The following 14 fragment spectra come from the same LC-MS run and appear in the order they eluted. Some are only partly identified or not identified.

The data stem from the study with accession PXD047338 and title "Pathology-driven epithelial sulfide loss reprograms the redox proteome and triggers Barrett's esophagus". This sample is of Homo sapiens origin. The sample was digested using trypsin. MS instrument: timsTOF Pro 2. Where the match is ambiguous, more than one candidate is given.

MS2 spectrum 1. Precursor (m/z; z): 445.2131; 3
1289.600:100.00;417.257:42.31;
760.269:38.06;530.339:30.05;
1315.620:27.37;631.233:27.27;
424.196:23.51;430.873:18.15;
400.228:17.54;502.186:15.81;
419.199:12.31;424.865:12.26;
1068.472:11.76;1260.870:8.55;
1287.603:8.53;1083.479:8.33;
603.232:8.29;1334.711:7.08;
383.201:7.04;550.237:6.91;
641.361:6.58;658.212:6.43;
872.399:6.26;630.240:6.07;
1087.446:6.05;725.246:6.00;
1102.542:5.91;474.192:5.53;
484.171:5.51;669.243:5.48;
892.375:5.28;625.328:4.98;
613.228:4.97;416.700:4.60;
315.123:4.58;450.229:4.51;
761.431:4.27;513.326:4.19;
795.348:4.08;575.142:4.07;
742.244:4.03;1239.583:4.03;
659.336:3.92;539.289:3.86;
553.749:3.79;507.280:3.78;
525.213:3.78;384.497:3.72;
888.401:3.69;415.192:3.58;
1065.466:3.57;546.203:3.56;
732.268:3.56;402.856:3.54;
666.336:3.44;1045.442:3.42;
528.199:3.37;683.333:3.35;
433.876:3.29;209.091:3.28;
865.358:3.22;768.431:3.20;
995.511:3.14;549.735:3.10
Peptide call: not identified

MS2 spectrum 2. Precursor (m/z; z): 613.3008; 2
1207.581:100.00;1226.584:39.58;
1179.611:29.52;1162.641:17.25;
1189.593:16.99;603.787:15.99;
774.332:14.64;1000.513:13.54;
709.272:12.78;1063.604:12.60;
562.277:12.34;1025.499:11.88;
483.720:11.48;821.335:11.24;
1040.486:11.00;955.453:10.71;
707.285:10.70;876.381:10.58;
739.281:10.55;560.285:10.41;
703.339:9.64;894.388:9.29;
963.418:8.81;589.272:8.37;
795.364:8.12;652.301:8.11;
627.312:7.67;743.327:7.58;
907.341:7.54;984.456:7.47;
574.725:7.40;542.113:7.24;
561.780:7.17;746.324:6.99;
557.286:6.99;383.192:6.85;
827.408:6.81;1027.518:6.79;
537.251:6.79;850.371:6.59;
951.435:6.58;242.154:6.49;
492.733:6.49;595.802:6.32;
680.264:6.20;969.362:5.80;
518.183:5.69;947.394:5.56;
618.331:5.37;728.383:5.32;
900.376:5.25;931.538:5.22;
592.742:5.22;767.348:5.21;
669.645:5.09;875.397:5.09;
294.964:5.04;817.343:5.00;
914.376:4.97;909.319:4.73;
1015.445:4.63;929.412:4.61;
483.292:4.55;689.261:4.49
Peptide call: unidentified

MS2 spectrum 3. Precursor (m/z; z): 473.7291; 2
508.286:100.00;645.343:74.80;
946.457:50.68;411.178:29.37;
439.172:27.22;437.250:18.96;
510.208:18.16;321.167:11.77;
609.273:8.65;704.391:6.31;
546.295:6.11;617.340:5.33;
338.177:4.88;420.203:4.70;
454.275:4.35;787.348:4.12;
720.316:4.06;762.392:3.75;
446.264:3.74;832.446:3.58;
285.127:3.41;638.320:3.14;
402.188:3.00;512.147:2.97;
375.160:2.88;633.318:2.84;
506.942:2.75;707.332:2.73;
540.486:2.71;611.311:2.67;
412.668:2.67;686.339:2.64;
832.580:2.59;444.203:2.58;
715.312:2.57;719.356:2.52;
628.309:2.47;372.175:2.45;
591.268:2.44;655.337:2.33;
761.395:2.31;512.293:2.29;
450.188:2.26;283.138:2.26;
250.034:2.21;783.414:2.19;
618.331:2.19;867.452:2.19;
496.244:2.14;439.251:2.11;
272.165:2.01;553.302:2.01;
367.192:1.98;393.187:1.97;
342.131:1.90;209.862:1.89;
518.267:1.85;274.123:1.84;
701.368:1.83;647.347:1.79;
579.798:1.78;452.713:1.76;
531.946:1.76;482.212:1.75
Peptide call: GN[-17.0265]FHAVYR, uncertain, 60%; else another sequence or form, uncertain, 40%
Fragment matches: y2 at 338.177, a4 at 411.178, y3 at 437.250, b4 at 439.172, a5 at 482.212, y4 at 508.286, b5 at 510.208, b6-H2O at 591.268, b6 at 609.273, y5-NH3 at 628.309, y5 at 645.343

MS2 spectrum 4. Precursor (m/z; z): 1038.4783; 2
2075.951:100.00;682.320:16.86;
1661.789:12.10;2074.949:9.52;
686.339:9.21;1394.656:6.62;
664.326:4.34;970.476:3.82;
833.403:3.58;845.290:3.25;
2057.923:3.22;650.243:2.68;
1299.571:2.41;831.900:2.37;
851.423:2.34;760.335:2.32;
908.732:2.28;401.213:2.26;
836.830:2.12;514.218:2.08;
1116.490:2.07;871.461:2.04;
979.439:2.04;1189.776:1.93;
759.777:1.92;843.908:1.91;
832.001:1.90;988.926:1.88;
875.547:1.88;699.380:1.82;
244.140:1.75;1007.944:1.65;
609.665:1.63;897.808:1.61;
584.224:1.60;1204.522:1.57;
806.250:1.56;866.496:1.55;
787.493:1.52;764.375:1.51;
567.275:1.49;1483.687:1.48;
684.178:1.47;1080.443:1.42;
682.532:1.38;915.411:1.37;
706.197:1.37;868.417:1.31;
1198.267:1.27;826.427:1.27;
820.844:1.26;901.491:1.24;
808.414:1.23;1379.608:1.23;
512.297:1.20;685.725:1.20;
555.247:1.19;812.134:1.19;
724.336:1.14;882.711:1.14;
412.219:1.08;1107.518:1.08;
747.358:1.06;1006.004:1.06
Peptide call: GGQGDPAVPAQ[+0.9840]QPADPSTPER, outside chance, 30%; else another sequence or form, favoured, 70%
Fragment matches: y3 at 401.213, b8 at 682.320, y6 at 686.339, y14^2+ at 747.358, b11 at 979.439, b12 at 1107.518, y13 at 1394.656, y16 at 1661.789, p at 2075.951

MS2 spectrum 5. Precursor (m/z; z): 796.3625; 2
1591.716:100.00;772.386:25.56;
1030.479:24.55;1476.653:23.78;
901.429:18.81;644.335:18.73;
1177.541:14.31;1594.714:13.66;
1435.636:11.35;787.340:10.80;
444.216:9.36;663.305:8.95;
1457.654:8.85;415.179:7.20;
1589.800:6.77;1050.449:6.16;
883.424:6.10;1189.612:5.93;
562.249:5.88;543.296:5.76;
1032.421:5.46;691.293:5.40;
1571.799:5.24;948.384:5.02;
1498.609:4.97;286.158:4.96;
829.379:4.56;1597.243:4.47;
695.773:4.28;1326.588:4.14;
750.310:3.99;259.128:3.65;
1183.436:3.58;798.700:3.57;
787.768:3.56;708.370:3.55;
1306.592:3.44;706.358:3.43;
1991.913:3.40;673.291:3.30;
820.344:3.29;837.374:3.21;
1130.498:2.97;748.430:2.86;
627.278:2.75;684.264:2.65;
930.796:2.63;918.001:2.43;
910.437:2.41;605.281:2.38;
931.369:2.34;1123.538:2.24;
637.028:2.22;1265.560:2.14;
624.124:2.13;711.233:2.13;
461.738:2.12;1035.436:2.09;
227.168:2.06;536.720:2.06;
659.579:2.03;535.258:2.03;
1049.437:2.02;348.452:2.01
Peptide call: VGEEFEEQTVDGRP, secure, 99%
Theoretical neutral mass: 1590.7162 Da
Precursor mass error: -3.6 ppm
Intensity explained: 64%
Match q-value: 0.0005
From protein: Cellular retinoic acid-binding protein 2 (CRABP2, P29373)
Specificity: one end was not made by the enzyme
Order taken from the database: V1-G2, D11-R13
Fragment matches: b4 at 415.179, y4 at 444.216, y5 at 543.296, b5 at 562.249, y6 at 644.335, b6-H2O at 673.291, b6 at 691.293, y7 at 772.386, b7 at 820.344, y8-H2O at 883.424, y8 at 901.429, b8-NH3 at 931.369, b8 at 948.384, y9 at 1030.479, b9-NH3 at 1032.421, b9 at 1049.437, b10-H2O at 1130.498, y10 at 1177.541, y11 at 1306.592, y12 at 1435.636, b13 at 1476.653, p at 1591.716

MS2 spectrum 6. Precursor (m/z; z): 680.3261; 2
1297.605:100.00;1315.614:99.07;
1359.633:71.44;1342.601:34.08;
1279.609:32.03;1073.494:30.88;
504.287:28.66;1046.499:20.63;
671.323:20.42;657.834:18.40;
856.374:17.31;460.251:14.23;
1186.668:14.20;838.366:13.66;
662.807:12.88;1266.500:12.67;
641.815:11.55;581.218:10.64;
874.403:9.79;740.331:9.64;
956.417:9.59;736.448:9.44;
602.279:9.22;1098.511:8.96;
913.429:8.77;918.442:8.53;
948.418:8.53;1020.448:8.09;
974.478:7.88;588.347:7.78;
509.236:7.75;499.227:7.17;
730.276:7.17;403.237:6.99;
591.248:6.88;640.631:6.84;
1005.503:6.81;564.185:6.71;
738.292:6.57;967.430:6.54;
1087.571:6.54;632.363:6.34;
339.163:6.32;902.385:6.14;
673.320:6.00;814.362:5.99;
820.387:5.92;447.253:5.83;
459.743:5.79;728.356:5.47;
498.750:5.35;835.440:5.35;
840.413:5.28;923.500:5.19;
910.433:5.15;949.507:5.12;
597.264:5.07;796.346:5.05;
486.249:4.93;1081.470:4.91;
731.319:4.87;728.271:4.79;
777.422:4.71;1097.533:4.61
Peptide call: EIAQDFKTDLR plus an aluminium ion in place of three protons (+23.958 Da), site not determined, probable, 90%
Fragment matches: y3 at 403.237, y4 at 504.287, b5-NH3 at 564.185, b5 at 581.218, y5 at 632.363, p-H2O^2+ at 671.323, b6 at 728.271, b7-H2O at 838.366, b7 at 856.374, y7 at 918.442, y8 at 1046.499

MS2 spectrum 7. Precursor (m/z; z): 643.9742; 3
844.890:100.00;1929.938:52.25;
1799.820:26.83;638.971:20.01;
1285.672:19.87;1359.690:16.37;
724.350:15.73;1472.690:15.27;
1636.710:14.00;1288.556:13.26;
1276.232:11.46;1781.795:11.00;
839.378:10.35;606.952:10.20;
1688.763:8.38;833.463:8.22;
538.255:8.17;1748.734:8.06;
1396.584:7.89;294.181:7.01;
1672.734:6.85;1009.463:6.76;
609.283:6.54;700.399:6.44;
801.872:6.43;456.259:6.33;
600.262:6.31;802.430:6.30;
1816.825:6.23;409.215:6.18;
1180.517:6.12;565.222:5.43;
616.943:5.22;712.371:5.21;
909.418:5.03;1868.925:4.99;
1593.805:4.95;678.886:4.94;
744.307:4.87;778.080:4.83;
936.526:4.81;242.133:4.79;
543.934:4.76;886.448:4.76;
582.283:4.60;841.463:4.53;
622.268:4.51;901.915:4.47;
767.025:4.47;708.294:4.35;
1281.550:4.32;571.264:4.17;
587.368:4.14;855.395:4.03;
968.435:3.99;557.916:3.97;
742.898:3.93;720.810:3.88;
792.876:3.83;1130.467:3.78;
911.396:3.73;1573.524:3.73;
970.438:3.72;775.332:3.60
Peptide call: LQSELKTM[+31.9898]QDSVEDFK, probable, 90%
Theoretical neutral mass: 1928.9037 Da
Precursor mass error: -1.5 ppm
Intensity explained: 34%
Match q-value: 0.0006
From protein: Keratin, type II cytoskeletal 4 (KRT4, P19013)
Order taken from the database: S3-E4, L5-T7, M8-Q9, S11-V12, E13-D14, F15-K16
Fragment matches: y2 at 294.181, y4 at 538.255, y6 at 724.350, y7 at 839.378, y14^2+ at 844.890, y9 at 1130.467, y12 at 1472.690, y14 at 1688.763, y15-NH3 at 1799.820, y15 at 1816.825

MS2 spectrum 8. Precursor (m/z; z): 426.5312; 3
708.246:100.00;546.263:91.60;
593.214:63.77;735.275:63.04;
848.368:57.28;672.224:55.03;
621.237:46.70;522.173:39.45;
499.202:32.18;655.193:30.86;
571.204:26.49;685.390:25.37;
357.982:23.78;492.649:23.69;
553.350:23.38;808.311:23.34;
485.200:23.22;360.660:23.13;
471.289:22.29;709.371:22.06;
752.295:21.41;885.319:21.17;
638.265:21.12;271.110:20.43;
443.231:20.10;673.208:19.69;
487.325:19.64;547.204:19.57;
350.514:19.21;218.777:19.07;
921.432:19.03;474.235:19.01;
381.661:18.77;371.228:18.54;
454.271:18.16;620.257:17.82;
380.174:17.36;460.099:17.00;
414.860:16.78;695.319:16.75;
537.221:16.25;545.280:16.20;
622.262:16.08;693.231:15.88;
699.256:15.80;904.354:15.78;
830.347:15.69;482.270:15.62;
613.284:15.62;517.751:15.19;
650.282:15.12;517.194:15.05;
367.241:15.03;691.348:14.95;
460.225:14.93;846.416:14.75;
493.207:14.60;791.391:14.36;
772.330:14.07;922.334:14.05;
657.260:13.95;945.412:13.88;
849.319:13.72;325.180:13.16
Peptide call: not identified

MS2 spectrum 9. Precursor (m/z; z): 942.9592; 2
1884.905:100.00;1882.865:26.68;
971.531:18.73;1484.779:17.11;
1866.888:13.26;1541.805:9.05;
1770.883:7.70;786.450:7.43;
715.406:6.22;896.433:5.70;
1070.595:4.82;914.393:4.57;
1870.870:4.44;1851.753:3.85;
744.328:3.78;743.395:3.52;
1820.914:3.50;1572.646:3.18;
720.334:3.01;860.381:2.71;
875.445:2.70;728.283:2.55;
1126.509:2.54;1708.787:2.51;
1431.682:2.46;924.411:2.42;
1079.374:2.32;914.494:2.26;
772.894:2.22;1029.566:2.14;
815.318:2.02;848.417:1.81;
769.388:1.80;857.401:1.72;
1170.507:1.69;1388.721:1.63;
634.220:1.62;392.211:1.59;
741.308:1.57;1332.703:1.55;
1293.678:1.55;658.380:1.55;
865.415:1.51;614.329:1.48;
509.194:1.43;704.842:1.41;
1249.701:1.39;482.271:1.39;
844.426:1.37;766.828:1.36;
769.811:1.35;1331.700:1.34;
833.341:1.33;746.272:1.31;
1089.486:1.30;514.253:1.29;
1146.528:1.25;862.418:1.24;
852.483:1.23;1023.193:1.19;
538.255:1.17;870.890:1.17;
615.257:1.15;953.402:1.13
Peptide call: NGN[+0.9840]GGPGPYVGQAGTATLPR, uncertain, 45%; else N[+0.9840]GNGGPGPYVGQAGTATLPR, uncertain, 40%; else another sequence or form, outside chance, 15%
Positional isomers that this scan does not fully resolve.
From protein: Catenin delta-1 (CTNND1, O60716)
Fragment matches under the best match: y6 at 658.380, y7 at 715.406, y8 at 786.450, b9 at 815.318, y18-H2O^2+ at 848.417, b10 at 914.393, y9 at 914.494, b11-H2O at 953.402, y10 at 971.531, y11 at 1070.595, b13 at 1170.507, y15 at 1484.779, y16 at 1541.805, y19 at 1770.883, p at 1884.905

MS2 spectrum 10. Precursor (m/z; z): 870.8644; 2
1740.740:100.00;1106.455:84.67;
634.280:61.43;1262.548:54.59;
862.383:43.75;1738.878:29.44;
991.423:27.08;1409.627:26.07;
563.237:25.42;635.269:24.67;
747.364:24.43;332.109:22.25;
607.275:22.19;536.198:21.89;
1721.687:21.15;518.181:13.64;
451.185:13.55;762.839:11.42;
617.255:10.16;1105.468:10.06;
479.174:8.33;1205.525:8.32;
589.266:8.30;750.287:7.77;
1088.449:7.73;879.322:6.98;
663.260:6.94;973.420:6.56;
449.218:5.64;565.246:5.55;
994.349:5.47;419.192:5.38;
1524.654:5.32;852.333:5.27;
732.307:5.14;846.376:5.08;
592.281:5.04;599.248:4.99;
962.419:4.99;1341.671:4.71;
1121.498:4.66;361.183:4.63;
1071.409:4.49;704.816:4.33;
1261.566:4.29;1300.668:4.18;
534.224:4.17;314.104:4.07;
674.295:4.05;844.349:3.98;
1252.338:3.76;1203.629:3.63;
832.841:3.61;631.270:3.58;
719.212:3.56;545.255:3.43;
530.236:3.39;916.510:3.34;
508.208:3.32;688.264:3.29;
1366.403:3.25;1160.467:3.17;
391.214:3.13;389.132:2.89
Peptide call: SEDFGVN[+0.9840]EDLADSDAR, secure, 99%
Theoretical neutral mass: 1739.7122 Da
Precursor mass error: +1.2 ppm
Intensity explained: 65%
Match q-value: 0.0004
From protein: Annexin A1 (ANXA1, P04083)
Order taken from the database: S1-E2, D12-S13, D14-R16
Fragment matches: b3-H2O at 314.104, b3 at 332.109, y3 at 361.183, internal-ADSD at 389.132, internal-DFGV at 419.192, a4 at 451.185, b4 at 479.174, b5-H2O at 518.181, b5 at 536.198, y5 at 563.237, a6 at 607.275, b6-H2O at 617.255, y6 at 634.280, b6 at 635.269, y7 at 747.364, b7 at 750.287, y14^2+ at 762.839, y8 at 862.383, b8 at 879.322, y9-H2O at 973.420, y9 at 991.423, b9 at 994.349, y10-H2O at 1088.449, y10 at 1106.455, b11-H2O at 1160.467, y11 at 1205.525, y12 at 1262.548, y13 at 1409.627, y14 at 1524.654

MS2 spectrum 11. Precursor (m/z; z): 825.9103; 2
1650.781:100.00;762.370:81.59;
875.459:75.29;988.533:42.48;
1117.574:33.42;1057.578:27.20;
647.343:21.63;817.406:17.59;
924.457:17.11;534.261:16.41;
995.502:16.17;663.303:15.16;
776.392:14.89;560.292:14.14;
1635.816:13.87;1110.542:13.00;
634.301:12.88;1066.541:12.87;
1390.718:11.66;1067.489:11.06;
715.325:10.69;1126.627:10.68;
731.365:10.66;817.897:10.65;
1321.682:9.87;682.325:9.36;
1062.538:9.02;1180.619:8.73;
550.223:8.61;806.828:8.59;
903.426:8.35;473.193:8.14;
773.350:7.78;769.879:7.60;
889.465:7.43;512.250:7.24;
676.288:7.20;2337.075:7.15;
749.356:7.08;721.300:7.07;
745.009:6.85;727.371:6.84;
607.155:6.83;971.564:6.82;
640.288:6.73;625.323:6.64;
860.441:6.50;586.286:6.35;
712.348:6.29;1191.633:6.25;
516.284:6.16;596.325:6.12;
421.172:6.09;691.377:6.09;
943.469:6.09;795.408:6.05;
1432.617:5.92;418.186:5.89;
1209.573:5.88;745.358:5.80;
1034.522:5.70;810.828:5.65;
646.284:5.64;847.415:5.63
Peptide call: ISEGFELLN[+0.9840]SGQSIR, probable, 85%; else another sequence or form, outside chance, 15%
Theoretical neutral mass: 1649.8261 Da
Precursor mass error: -12.1 ppm
Intensity explained: 39%
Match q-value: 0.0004
From protein: All-trans-retinol dehydrogenase [NAD(+)] ADH7 (ADH7, P40394)
Order taken from the database: I1-E3, G4-F5, S10-R15
Fragment matches: internal-SEGF at 421.172, b5 at 534.261, y6 at 647.343, b6 at 663.303, y7-NH3 at 745.358, y7 at 762.370, b7 at 776.392, p-NH3^2+ at 817.406, y8 at 875.459, b8 at 889.465, y9 at 988.533, y10 at 1117.574, y12 at 1321.682

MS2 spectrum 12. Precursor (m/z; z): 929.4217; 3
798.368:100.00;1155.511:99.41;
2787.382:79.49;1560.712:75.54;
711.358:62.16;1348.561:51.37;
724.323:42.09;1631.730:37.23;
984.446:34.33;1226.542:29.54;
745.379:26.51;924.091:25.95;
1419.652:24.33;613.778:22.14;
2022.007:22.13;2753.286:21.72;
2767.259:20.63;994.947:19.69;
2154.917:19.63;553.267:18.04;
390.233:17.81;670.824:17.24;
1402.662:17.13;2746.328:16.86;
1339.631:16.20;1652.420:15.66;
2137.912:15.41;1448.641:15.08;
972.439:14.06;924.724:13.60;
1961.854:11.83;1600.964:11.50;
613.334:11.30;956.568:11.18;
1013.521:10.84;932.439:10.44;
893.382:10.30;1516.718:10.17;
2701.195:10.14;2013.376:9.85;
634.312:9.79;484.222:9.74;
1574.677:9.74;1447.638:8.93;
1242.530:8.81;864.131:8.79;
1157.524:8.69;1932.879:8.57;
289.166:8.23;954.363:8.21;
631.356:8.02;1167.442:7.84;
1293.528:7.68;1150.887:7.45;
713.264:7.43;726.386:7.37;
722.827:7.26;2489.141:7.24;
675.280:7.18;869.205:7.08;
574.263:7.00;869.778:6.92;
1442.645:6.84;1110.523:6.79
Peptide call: VLSAM[+15.9949]INSNDDN[+0.9840]GVLAGNWSGTYTGGR, favoured, 70%; else VLSAM[+15.9949]INSN[+0.9840]DDNGVLAGNWSGTYTGGR, outside chance, 15%; else another sequence or form, outside chance, 15%
Positional isomers that this scan does not fully resolve.
From protein: Protein-glutamine gamma-glutamyltransferase E (TGM3, Q08188)
Fragment matches under the best match: y3 at 289.166, y9-NH3^2+ at 484.222, y5 at 553.267, b6-H2O at 613.334, y12^2+ at 613.778, b6 at 631.356, b7 at 745.379, y8 at 798.368, y9 at 984.446, y11 at 1155.511, y12 at 1226.542, y13 at 1339.631, b13 at 1348.561, b14 at 1447.638, b14 iso1 at 1448.641, b15 at 1560.712, b16 at 1631.730, y21-H2O at 2137.912

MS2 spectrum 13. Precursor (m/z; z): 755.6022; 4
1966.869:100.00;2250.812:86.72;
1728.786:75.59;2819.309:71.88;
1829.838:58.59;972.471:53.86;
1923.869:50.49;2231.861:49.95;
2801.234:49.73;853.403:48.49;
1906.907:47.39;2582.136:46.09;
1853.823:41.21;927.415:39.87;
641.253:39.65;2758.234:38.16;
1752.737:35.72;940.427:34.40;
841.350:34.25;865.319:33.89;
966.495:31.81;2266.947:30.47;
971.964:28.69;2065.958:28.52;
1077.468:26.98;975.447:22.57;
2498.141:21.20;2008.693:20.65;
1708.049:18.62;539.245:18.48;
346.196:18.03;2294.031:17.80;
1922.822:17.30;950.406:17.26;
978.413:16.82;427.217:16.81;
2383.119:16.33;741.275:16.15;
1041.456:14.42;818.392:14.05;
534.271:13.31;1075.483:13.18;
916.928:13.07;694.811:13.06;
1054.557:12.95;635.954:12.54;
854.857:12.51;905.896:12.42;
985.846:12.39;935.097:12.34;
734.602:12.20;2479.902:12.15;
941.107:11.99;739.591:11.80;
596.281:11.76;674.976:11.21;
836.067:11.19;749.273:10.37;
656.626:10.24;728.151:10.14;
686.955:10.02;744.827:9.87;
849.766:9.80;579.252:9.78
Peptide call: SLPGQNEDLVLTGYQVDKNKDDELTGF with an aluminium ion in place of three protons (+23.958 Da) (unlocalised), uncertain, 40%; else another sequence or form, uncertain, 60%
Fragment matches: b8 at 865.319, y25^3+ at 940.427, y17^2+ at 971.964, y17^2+ iso1 at 972.471, b10 at 1077.468, y15 at 1728.786, y16 at 1829.838, b17 at 1853.823, y20 at 2294.031, y25-H2O at 2801.234

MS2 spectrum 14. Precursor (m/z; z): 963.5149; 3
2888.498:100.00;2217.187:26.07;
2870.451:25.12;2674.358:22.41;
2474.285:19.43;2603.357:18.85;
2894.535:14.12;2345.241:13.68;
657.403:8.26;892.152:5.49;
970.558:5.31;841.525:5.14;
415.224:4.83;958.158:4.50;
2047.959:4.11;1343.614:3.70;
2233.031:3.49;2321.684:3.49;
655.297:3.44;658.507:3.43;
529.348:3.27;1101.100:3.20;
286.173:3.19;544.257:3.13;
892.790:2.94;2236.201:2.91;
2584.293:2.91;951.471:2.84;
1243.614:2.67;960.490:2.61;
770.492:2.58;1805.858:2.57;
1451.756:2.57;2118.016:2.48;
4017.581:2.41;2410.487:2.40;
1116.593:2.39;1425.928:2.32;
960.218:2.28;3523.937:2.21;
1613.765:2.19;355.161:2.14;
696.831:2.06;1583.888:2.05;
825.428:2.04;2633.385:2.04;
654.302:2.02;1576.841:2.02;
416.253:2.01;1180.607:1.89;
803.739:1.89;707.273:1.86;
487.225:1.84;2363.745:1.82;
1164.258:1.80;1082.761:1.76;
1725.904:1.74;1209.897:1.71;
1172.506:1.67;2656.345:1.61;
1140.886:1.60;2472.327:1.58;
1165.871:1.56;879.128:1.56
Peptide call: TLAEEQHKNQLLQEE[+14.0157]LEALQLQLR, outside chance, 15%; else TLAEEQHK[+14.0157]NQLLQEELEALQLQLR, outside chance, 10%; else TLAEEQHKNQLLQE[+14.0157]ELEALQLQLR, outside chance, 10%; else another sequence or form, favoured, 65%
Positional isomers that this scan does not fully resolve.
Fragment matches under the best match: b3 at 286.173, b4 at 415.224, y4 at 529.348, b5 at 544.257, b6-H2O at 654.302, b6-NH3 at 655.297, y5 at 657.403, y6 at 770.492, y7 at 841.525, b16-NH3^2+ at 951.471, y8 at 970.558, b19^2+ at 1116.593, b20^2+ at 1180.607, b22-NH3 at 2584.293, y21 at 2603.357